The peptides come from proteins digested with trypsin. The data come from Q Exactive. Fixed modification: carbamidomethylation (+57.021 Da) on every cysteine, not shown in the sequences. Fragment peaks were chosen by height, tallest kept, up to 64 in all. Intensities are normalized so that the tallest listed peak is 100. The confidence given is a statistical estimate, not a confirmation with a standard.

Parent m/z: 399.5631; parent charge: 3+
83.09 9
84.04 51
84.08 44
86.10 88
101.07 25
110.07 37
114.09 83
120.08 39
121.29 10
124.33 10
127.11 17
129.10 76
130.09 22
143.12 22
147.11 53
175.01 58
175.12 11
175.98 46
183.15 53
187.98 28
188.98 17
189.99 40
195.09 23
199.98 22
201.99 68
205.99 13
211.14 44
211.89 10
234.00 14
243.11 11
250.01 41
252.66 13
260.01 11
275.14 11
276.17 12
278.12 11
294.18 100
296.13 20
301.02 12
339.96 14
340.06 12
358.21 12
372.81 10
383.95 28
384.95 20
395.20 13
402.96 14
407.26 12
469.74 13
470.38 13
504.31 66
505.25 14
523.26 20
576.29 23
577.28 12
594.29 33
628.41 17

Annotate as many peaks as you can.
mz,ion
147.11,y1
294.18,y2
407.26,y3
504.31,y4
252.66,y4(2+)
195.09,b2
296.13,b3
395.20,b4
523.26,b5
594.29,b6
129.10,y1-18
130.09,y1-17
276.17,y2-18
278.12,b3-18
505.25,b5-18
576.29,b6-18
358.21,internal PIF
84.04,imm(Q-17)
84.08,imm(K-17)
86.10,imm(L/I)
101.07,imm(Q)
110.07,imm(H)
120.08,imm(F)

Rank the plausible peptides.
GHTVQAVPIFK (99%)